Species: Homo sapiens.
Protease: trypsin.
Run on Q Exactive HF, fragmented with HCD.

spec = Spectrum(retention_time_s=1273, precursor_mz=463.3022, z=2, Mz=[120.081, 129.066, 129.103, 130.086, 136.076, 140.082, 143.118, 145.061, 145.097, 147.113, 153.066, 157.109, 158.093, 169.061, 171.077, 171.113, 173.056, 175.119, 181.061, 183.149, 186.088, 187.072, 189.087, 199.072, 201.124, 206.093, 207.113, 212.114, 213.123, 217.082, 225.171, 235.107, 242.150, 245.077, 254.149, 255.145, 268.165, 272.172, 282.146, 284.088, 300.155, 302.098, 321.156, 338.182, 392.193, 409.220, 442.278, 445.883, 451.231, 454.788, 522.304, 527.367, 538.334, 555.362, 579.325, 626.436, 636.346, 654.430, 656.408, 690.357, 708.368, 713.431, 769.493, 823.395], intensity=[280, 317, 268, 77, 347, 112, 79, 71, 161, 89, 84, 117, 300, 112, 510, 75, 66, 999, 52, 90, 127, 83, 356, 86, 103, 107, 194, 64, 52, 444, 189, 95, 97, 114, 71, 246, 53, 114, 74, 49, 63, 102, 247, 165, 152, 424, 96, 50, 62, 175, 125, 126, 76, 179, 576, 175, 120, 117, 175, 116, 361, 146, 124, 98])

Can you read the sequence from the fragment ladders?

The 2+ precursor at m/z 463.3022 corresponds to a neutral mass of 924.590 Da.

y ladder from the C-terminus, baseline water + proton = 19.018:
y1 175.119: +156.101 = R
y2 272.172: +97.053 = P
y ion 656.408: +384.236 = residues not identified by this step
y ion 769.493: +113.085 = L/I
Spacing between the final y ion and MH+: 156.10 = R

b-ion series, N-terminus onward, starting at 1.007 (a proton):
b ion 442.278: +441.271 = residues not identified by this step
b ion 555.362: +113.084 = L/I
b ion 654.430: +99.068 = V
Difference between MH+ less water and the last b ion: 253.16 = a gap that may be P + R (this step gives no order)

b 442.278 plus y 656.408 differs from the neutral mass plus two protons by 172.08 = a gap that may be A + T (this step gives no order)

Reading, N- to C-terminus: RL{172.08}LVPR (unresolved stretches are given as masses). I and L are not distinguished.

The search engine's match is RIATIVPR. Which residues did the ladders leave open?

172.08 Da is AT, whose residues add up to 172.085.
Its calculated mass is 924.587 Da, and the precursor gives 924.590.

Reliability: 99%
Fragment matches:
* 175.12 = y1
* 272.17 = y2
* 656.41 = y6
* 769.49 = y7
* 442.28 = b4
* 555.36 = b5
* 654.43 = b6
* 157.11 = y1-H2O
* 158.09 = y1-NH3
* 255.15 = y2-NH3
* 538.33 = b5-NH3
* 527.37 = a5
* 626.44 = a6
* 454.79 = parent-NH3(2+)